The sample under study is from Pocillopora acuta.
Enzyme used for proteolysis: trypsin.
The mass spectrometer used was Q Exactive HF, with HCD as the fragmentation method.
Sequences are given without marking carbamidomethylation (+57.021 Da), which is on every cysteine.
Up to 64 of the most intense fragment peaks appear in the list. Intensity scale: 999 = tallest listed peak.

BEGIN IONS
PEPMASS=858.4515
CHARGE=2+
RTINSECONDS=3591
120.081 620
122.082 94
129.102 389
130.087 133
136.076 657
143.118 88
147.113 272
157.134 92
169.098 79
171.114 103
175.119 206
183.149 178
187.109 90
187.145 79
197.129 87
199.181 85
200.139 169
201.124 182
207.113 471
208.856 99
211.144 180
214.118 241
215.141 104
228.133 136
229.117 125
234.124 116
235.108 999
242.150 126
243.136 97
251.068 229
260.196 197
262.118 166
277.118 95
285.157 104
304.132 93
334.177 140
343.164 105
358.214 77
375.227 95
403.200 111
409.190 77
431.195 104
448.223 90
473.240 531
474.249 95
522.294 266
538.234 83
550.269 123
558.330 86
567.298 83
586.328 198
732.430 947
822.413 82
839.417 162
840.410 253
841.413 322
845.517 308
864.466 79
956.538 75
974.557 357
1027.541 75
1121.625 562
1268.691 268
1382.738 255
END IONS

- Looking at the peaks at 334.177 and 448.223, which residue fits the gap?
  A residue mass of 114.043, that of asparagine (N), matches the observed gap of 114.046.

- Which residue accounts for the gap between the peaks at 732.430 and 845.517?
  The gap amounts to 113.087; the matching residue is leucine or isoleucine (L/I) at residue mass 113.084.

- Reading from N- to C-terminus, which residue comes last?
  It is lysine (K).

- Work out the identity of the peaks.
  [(120.081, "Imm-F"), (129.102, "y1-H2O"), (130.087, "y1-NH3"), (136.076, "Imm-Y"), (143.118, "int. AV-CO"), (147.113, "y1"), (171.114, "int. AV"), (183.149, "int. LP-CO"), (201.124, "int. DI-CO"), (207.113, "a2"), (211.144, "int. LP"), (214.118, "int. VN"), (215.141, "int. EL-CO"), (229.117, "int. DI"), (234.124, "int. NF-CO"), (235.108, "b2"), (243.136, "int. EL"), (260.196, "y2"), (262.118, "int. NF"), (277.118, "int. FE"), (285.157, "int. AVN"), (334.177, "b3"), (358.214, "int. PIF"), (375.227, "y3"), (409.190, "int. NFF"), (431.195, "b4-NH3"), (448.223, "b4"), (473.240, "int. PIFD"), (522.294, "y4"), (538.234, "int. NFFE"), (586.328, "int. PIFDI"), (732.430, "y6"), (845.517, "y7"), (956.538, "y8-H2O"), (974.557, "y8"), (1121.625, "y9"), (1268.691, "y10"), (1382.738, "y11")]

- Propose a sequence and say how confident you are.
  YAVNFFELPIFDIK (confidence 99%)

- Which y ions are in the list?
  y1, y2, y3, y4, y6, y7, y8, y9, y10 and y11.

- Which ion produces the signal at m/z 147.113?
  m/z 147.113 is due to y1, that is, the last residue (K), charge 1+.

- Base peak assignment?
  The ion at m/z 235.108 is b2, corresponding to the first 2 residues (YA), charge 1+.

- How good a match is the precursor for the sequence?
  Expected m/z 858.4558; deviation -5.0 ppm.